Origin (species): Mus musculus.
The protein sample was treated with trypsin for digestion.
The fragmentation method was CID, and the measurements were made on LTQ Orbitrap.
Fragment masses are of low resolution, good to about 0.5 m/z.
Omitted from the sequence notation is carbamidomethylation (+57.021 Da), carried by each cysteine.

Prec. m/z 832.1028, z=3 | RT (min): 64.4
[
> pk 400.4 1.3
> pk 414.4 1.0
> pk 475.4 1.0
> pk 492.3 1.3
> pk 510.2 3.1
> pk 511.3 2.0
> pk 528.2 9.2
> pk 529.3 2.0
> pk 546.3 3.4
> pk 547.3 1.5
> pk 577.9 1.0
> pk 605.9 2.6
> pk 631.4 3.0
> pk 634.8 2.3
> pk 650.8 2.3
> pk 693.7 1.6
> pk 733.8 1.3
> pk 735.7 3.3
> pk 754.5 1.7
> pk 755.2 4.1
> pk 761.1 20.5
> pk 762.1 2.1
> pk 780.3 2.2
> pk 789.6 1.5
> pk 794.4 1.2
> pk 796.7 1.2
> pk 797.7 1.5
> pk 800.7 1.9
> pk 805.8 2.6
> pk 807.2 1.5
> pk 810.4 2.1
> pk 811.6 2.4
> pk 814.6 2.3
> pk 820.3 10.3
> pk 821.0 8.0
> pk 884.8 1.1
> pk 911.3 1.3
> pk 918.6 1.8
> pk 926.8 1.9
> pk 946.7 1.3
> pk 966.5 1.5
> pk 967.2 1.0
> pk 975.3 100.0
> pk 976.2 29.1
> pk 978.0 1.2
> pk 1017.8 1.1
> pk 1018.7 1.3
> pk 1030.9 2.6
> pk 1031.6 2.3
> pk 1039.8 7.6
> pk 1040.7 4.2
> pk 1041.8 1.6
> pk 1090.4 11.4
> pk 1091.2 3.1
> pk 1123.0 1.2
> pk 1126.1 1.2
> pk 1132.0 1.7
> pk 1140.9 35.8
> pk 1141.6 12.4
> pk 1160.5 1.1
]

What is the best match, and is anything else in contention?
TITTEPWPVSDLHVTSVGVTQAR
Match probability: 99%
Lower-ranked matches: nothing close

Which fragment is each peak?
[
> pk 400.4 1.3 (?)
> pk 414.4 1.0 (?)
> pk 475.4 1.0 (?)
> pk 492.3 1.3 (?)
> pk 510.2 3.1 (?)
> pk 511.3 2.0 (?)
> pk 528.2 9.2 (b5-H2O)
> pk 529.3 2.0 (b5-H2O isotope)
> pk 546.3 3.4 (b5)
> pk 547.3 1.5 (b5 isotope)
> pk 577.9 1.0 (?)
> pk 605.9 2.6 (?)
> pk 631.4 3.0 (y6)
> pk 634.8 2.3 (?)
> pk 650.8 2.3 (?)
> pk 693.7 1.6 (?)
> pk 733.8 1.3 (?)
> pk 735.7 3.3 (y14 2+)
> pk 754.5 1.7 (?)
> pk 755.2 4.1 (?)
> pk 761.1 20.5 (y21 3+)
> pk 762.1 2.1 (?)
> pk 780.3 2.2 (?)
> pk 789.6 1.5 (?)
> pk 794.4 1.2 (?)
> pk 796.7 1.2 (?)
> pk 797.7 1.5 (?)
> pk 800.7 1.9 (?)
> pk 805.8 2.6 (?)
> pk 807.2 1.5 (?)
> pk 810.4 2.1 (?)
> pk 811.6 2.4 (?)
> pk 814.6 2.3 (?)
> pk 820.3 10.3 (?)
> pk 821.0 8.0 (?)
> pk 884.8 1.1 (?)
> pk 911.3 1.3 (?)
> pk 918.6 1.8 (?)
> pk 926.8 1.9 (?)
> pk 946.7 1.3 (?)
> pk 966.5 1.5 (?)
> pk 967.2 1.0 (?)
> pk 975.3 100.0 (y18 2+)
> pk 976.2 29.1 (?)
> pk 978.0 1.2 (?)
> pk 1017.8 1.1 (?)
> pk 1018.7 1.3 (?)
> pk 1030.9 2.6 (?)
> pk 1031.6 2.3 (?)
> pk 1039.8 7.6 (y19 2+)
> pk 1040.7 4.2 (?)
> pk 1041.8 1.6 (?)
> pk 1090.4 11.4 (y20 2+)
> pk 1091.2 3.1 (?)
> pk 1123.0 1.2 (?)
> pk 1126.1 1.2 (?)
> pk 1132.0 1.7 (?)
> pk 1140.9 35.8 (y21 2+)
> pk 1141.6 12.4 (?)
> pk 1160.5 1.1 (?)
]

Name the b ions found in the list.
b5.

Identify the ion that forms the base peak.
That's y18 2+ at m/z 975.3, in other words the last 18 residues (PWPVSDLHVTSVGVTQAR), charge 2+.

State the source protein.
Receptor-type tyrosine-protein phosphatase eta (Ptprj, Q64455), residues 116 to 138.

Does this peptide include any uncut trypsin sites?
Zero missed sites.